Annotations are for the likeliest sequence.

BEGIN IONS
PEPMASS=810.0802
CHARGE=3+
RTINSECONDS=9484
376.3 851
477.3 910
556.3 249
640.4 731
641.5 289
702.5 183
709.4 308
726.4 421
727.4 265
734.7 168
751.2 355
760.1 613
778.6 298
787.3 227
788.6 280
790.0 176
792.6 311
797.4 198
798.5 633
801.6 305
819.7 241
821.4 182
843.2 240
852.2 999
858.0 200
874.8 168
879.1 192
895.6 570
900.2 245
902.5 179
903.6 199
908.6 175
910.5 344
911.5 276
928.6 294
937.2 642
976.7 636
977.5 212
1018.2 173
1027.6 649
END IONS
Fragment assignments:
m/z 376.3: y1
m/z 477.3: y2
m/z 556.3: b5
m/z 640.4: y3
m/z 641.5: y3 isotope
m/z 702.5: y9^2
m/z 709.4: b7-NH3
m/z 726.4: b7
m/z 760.1: y10^2
m/z 797.4: b8
m/z 821.4: b15^2
m/z 852.2: y12^2
m/z 902.5: y5
m/z 908.6: y13^2
m/z 910.5: b9
m/z 937.2: y14^2
m/z 976.7: b17^2
m/z 1018.2: b18-H2O^2
Hits:
1. ANQELGLALDSWDLDFYTK(tmt) - confident
Modified residues: a TMT 6/10/11-plex tag on K19 | Elemental formula: C108[13C]4H167N24[15N]O35 | Share of listed intensity explained: 55% | Backbone bonds with an ion: 11 of 18 | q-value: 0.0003 | From protein: Phosphoribosylformylglycinamidine synthase (PFAS, O15067) | Location: 187-205 | Organism: Homo sapiens | Stretches of unproven order: A1-L5, S11-L14

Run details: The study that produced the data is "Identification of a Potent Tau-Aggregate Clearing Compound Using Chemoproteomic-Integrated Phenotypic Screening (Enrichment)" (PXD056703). Origin (species): Homo sapiens. Chemoproteomic target identification for a tau-aggregate clearing compound: SH-SY5Y cells were treated with photoaffinity/alkyne probe compounds with or without excess competitor compound, and probe-labelled proteins were enriched and quantified by TMT multiplexing. The study aims to find the protein targets (e.g. ER thioredoxin-domain proteins) that mediate tau aggregate clearance. Recorded for this sample: strain: SH-SY5Y; material: cell lysate; extract: streptavidin enrichment of probe-labelled proteins. Proteins were cut into peptides with trypsin. Which instrument and fragmentation? Orbitrap Fusion Lumos and CID. MS2 resolution: low (0.5 m/z tolerance).